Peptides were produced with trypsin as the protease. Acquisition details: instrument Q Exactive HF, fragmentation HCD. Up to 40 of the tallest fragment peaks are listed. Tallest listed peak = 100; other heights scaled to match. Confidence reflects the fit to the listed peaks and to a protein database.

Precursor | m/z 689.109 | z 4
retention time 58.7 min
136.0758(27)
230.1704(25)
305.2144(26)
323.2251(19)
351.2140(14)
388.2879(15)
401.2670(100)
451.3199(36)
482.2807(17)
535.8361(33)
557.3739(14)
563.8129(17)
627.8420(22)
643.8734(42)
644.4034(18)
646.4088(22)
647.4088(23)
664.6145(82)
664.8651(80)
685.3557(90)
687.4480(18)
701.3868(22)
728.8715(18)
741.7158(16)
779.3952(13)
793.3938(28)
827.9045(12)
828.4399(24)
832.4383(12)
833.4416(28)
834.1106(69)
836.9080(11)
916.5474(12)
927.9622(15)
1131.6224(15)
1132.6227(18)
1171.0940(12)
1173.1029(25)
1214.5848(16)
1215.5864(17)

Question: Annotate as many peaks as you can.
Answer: 451.32: y1 +K(+304.21), 401.27: y4++ +PPR, 482.28: b6++, 563.81: b7++ +Y, 627.84: b8++ +Q, 685.36: b9++ +D, 728.87: b10++ +S, 793.39: b11++ +E, 836.91: b12++ +S, 687.45: y3-NH3, 535.84: y7-H3PO4++, 643.87: y9-H3PO4++, 701.39: y10-H3PO4++, 557.37: b2-NH3, 644.40: b3-NH3, 827.90: b12-H2O++, 927.96: b14-H3PO4++, 664.61: precursor-H3PO4++++, 351.21: int(PPR), 136.08: Y immonium, 305.21: intact tag, 664.87: precursor-H3PO4++++ iso1

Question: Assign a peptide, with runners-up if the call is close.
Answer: {"(+304.21)-RLSQSSYQDSESLS(+79.97)PPRK(+304.21)": 0.95}